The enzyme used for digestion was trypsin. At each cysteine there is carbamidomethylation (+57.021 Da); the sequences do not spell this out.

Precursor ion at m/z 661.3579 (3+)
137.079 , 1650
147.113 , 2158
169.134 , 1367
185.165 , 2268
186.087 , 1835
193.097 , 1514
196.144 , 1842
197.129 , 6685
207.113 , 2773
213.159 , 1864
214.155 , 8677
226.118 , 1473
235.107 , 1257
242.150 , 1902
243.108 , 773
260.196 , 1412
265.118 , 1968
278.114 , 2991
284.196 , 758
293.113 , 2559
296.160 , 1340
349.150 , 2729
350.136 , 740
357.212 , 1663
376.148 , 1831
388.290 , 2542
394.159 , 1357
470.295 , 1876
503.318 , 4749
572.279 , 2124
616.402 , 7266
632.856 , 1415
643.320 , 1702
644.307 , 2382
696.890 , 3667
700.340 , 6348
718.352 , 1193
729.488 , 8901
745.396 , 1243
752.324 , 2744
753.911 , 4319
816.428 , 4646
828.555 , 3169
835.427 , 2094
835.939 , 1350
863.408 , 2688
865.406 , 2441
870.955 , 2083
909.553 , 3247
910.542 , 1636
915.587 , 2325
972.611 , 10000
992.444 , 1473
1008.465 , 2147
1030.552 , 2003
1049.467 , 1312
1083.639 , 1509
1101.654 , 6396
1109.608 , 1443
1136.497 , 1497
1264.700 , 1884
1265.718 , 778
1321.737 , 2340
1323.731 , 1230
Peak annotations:
* 147.113 = y1
* 260.196 = y2
* 388.290 = y3
* 503.318 = y4
* 616.402 = y5
* 729.488 = y6
* 828.555 = y7
* 915.587 = y8
* 972.611 = y9
* 1101.654 = y10
* 632.856 = y11(2+)
* 1321.737 = y12
* 696.890 = y13(2+)
* 753.911 = y14(2+)
* 870.955 = y16(2+)
* 242.150 = b2
* 718.352 = b7
* 1083.639 = y10-18
* 745.396 = y14-17(2+)
* 296.160 = b3-17
* 572.279 = b5-18
* 643.320 = b6-18
* 644.307 = b6-17
* 700.340 = b7-18
* 863.408 = b8-18
* 992.444 = b9-18
* 1049.467 = b10-18
* 1136.497 = b11-18
* 214.155 = a2
* 185.165 = internal VI-28
* 186.087 = internal NA
* 207.113 = internal AY-28
* 213.159 = internal VI
* 235.107 = internal AY
* 243.108 = internal NAG
* 265.118 = internal YE-28
* 278.114 = internal YN
* 293.113 = internal YE
* 349.150 = internal AYN
* 350.136 = internal GYE
* 357.212 = internal IDK
* 470.295 = internal IIDK
Best candidate: QIAYNAGYEGSVIIDKLK
How sure: confident
Molecular formula: C90H144N22O28; Calculated mass: 1981.0520 Da; Intensity explained: 73%; Bonds covered: 15 of 17; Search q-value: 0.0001